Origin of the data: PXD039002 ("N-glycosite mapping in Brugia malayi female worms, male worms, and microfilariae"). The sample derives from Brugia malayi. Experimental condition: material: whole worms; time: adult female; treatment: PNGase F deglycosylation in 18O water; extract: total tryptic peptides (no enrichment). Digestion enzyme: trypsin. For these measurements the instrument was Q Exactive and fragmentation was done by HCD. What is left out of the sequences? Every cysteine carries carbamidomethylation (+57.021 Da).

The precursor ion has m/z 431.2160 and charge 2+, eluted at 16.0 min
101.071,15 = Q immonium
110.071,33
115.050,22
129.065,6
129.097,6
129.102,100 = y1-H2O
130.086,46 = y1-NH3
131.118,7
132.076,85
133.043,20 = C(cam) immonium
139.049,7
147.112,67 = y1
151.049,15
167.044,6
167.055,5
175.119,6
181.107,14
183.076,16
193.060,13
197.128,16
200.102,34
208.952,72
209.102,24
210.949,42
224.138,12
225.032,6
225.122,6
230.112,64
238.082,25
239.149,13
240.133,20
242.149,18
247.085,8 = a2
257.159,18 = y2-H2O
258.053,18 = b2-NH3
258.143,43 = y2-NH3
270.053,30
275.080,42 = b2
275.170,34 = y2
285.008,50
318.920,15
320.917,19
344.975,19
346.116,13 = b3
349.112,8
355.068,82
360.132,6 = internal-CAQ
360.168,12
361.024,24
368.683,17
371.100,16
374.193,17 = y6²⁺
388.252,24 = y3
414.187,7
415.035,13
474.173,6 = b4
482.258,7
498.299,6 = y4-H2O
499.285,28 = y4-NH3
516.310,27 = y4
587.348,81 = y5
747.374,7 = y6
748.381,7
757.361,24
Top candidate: NCAQLQK
Conf.: near certain, 99%
PTMs: only the fixed ones
Molecular formula: C34H60N12O12S
Monoisotopic mass: 860.4174 Da
Explained intensity: 40%
Backbone bonds with an ion: 6 of 6
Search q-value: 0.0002
Measured neutral mass: 860.417 Da
Order not shown by the fragments: none